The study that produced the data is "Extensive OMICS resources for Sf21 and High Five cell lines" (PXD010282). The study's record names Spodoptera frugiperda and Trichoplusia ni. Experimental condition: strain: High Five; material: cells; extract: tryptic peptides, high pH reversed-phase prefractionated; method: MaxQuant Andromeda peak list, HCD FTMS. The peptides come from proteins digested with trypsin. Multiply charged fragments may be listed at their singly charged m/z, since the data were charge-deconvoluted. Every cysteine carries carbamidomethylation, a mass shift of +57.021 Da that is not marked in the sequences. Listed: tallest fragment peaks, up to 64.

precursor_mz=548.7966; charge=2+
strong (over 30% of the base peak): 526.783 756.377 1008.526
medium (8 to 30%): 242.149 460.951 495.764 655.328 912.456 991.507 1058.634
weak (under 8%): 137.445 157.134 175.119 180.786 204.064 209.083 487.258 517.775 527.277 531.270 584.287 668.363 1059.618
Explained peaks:
175.119 y1
527.277 y5
584.287 y6
655.328 y7
756.377 y8
912.456 y10
242.149 b3
1008.526 y11-NH3
157.134 a2
Sequence: ALGVTAGSHGAR (confidence 99%)
Modified residues: none | Monoisotopic mass: 1095.5785 Da | Precursor error: +0.1 ppm | Backbone bonds with an ion: 7 of 11 | Taxon: Trichoplusia ni | Measured neutral mass: 1095.579 Da